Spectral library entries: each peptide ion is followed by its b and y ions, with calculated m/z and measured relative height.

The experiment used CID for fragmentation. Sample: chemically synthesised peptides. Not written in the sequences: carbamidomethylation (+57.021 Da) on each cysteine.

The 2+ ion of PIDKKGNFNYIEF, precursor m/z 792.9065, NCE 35
• 295.129 : 2 <y2>
• 326.171 : 17 <b3>
• 408.213 : 3 <y3>
• 454.266 : 8 <b4>
• 507.772 : 2 <b9++>
• 566.277 : 5 <y9++>
• 571.276 : 5 <y4>
• 582.361 : 10 <b5>
• 589.304 : 24 <b10++>
• 630.325 : 9 <y10++>
• 639.382 : 4 <b6>
• 645.846 : 75 <b11++>
• 685.319 : 2 <y5>
• 687.838 : 21 <y11++>
• 710.367 : 100 <b12++>
• 744.380 : 9 <y12++>
• 753.425 : 11 <b7>
• 832.388 : 1 <y6>
• 900.494 : 18 <b8>
• 1003.452 : 3 <y8>
• 1014.537 : 18 <b9>
• 1131.547 : 8 <y9>
• 1177.600 : 23 <b10>
• 1259.642 : 15 <y10>
• 1290.684 : 21 <b11>
• 1374.669 : 10 <y11>

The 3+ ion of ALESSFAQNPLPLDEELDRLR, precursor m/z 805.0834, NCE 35
• 288.203 : 1 <y2>
• 314.171 : 3 <b3>
• 401.203 : 4 <b4>
• 444.304 : 1 <y3>
• 488.235 : 6 <b5>
• 635.304 : 7 <b6>
• 672.415 : 2 <y5>
• 706.341 : 7 <b7>
• 733.404 : 48 <y12++>
• 790.426 : 49 <y13++>
• 834.399 : 4 <b8>
• 854.455 : 45 <y14++>
• 889.973 : 100 <y15++>
• 930.500 : 3 <y7>
• 948.442 : 6 <b9>
• 963.508 : 81 <y16++>
• 1007.024 : 33 <y17++>
• 1050.540 : 51 <y18++>
• 1115.061 : 23 <y19++>
• 1158.579 : 1 <b11>

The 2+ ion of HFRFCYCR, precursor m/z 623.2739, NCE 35
• 175.119 : 3 <y1>
• 285.135 : 35 <b2>
• 329.625 : 2 <y4++>
• 335.150 : 4 <y2>
• 374.671 : 2 <b5++>
• 403.160 : 2 <y5++>
• 441.236 : 21 <b3>
• 456.203 : 6 <b6++>
• 481.210 : 38 <y6++>
• 498.213 : 16 <y3>
• 536.218 : 40 <b7++>
• 554.744 : 45 <y7++>
• 588.304 : 19 <b4>
• 658.244 : 22 <y4>
• 748.335 : 9 <b5>
• 805.312 : 100 <y5>
• 911.398 : 25 <b6>
• 961.413 : 3 <y6>
• 1071.429 : 20 <b7>
• 1108.482 : 1 <y7>

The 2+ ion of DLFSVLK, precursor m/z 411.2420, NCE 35
• 147.113 : 3 <y1>
• 229.118 : 45 <b2>
• 260.197 : 3 <y2>
• 353.729 : 2 <y6++>
• 359.265 : 3 <y3>
• 376.187 : 6 <b3>
• 446.297 : 18 <y4>
• 593.366 : 100 <y5>
• 675.371 : 3 <b6>

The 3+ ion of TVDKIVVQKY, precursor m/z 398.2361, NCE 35
• 182.081 : 4 <y1>
• 201.123 : 14 <b2>
• 269.155 : 4 <y4++>
• 310.176 : 2 <y2>
• 316.150 : 1 <b3>
• 318.689 : 4 <y5++>
• 328.703 : 5 <b6++>
• 375.231 : 2 <y6++>
• 378.237 : 3 <b7++>
• 438.235 : 5 <y3>
• 439.279 : 3 <y7++>
• 444.245 : 1 <b4>
• 496.792 : 100 <y8++>
• 506.314 : 1 <b9++>
• 537.303 : 12 <y4>
• 546.327 : 8 <y9++>
• 557.329 : 4 <b5>
• 636.372 : 2 <y5>
• 656.398 : 3 <b6>
• 749.456 : 1 <y6>

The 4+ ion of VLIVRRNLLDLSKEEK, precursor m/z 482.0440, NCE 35
• 276.155 : 4 <y2>
• 310.666 : 2 <y5++>
• 358.873 : 2 <y9+++>
• 367.208 : 26 <y6++>
• 369.261 : 1 <b6++>
• 405.198 : 2 <y3>
• 426.282 : 1 <b7++>
• 533.293 : 4 <y4>
• 539.366 : 3 <b9++>
• 550.674 : 17 <b14+++>
• 571.672 : 8 <y14+++>
• 596.880 : 100 <b10++>
• 609.367 : 5 <y15+++>
• 620.325 : 6 <y5>
• 653.422 : 8 <b11++>
• 696.938 : 8 <b12++>
• 760.985 : 3 <b13++>

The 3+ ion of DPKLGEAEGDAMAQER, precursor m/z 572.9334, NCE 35
• 175.119 : 3 <y1>
• 252.132 : 2 <y4++>
• 304.162 : 14 <y2>
• 317.652 : 8 <y5++>
• 341.182 : 2 <b3>
• 353.171 : 7 <y6++>
• 356.187 : 1 <b7++>
• 410.685 : 4 <y7++>
• 420.709 : 19 <b8++>
• 432.220 : 34 <y3>
• 439.195 : 14 <y8++>
• 449.219 : 6 <b9++>
• 454.266 : 4 <b4>
• 503.257 : 94 <y4>
• 506.733 : 35 <b10++>
• 511.287 : 2 <b5>
• 539.235 : 4 <y10++>
• 542.251 : 100 <b11++>
• 607.772 : 100 <b12++>
• 632.267 : 2 <y12++>
• 634.298 : 68 <y5>
• 640.330 : 5 <b6>
• 643.290 : 58 <b13++>
• 688.809 : 4 <y13++>
• 705.335 : 16 <y6>
• 707.319 : 26 <b14++>
• 711.367 : 8 <b7>
• 752.857 : 14 <y14++>
• 771.841 : 15 <b15++>
• 820.362 : 6 <y7>
• 840.410 : 13 <b8>
• 877.383 : 10 <y8>
• 897.431 : 4 <b9>
• 1012.458 : 6 <b10>
• 1083.495 : 7 <b11>